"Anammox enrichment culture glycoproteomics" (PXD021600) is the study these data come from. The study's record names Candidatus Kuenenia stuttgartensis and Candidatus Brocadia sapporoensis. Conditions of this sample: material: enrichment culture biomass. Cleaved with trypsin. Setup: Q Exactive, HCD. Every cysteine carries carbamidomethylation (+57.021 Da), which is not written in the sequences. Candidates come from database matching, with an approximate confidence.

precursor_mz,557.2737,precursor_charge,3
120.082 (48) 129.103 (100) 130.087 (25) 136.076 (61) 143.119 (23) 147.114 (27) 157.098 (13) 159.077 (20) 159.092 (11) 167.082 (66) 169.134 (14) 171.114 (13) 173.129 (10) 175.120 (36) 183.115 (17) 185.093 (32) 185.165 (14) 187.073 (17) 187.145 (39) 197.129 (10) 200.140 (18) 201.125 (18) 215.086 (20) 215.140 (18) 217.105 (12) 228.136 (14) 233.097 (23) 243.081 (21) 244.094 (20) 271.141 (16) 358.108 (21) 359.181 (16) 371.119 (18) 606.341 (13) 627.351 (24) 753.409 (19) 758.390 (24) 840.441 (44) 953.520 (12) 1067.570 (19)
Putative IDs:
#1 EMDAGVNLSFTKW(+15.99)R | 35%
Matched peaks: 120.082 Imm-F, 840.441 y6, 175.120 y1, 233.097 a2, 358.108 b3-H2O, 243.081 b2-H2O, 244.094 internal-DAG, 753.409 y5, 1067.570 y8, 271.141 internal-GVN, 228.136 internal-AGV, 606.341 y4, 953.520 y7, 159.092 Imm-W